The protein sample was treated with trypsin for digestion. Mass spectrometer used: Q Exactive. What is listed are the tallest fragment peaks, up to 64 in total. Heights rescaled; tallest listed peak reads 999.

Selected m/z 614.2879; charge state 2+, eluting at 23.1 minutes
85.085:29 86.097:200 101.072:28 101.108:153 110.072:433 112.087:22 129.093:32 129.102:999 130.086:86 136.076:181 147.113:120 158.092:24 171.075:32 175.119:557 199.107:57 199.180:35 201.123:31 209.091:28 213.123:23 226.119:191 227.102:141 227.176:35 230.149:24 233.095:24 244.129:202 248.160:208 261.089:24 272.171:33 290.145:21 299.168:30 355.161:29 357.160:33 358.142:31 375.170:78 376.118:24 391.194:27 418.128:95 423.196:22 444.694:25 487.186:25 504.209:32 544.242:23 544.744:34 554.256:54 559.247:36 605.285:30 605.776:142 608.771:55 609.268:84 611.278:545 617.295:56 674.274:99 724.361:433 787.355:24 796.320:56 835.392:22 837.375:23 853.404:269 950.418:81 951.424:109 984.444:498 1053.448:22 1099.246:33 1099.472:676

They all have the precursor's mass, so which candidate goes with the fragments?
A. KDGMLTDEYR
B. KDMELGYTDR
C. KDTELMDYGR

Option B: KDMELGYTDR. Looking at matched b and y ions, we get 5 for A, 15 for B and 5 for C.

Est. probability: 99%
Assigned peaks: 86.097 (immonium L/I) | 101.108 (a1) | 112.087 (immonium R-17) | 136.076 (immonium Y) | 158.092 (y1-17) | 175.119 (y1) | 226.119 (b2-18) | 227.102 (b2-17) | 233.095 (int(ME-28)) | 244.129 (b2) | 261.089 (int(ME)) | 290.145 (y2) | 357.160 (b3-18) | 358.142 (b3-17) | 375.170 (b3) | 376.118 (int(DME)) | 391.194 (y3) | 487.186 (b4-17) | 504.209 (b4) | 554.256 (y4) | 605.285 (parent-18^2) | 605.776 (parent-17^2) | 611.278 (y5) | 617.295 (b5) | 724.361 (y6) | 835.392 (y7-18) | 837.375 (b7) | 853.404 (y7) | 984.444 (y8) | 1053.448 (b9) | 1099.472 (y9)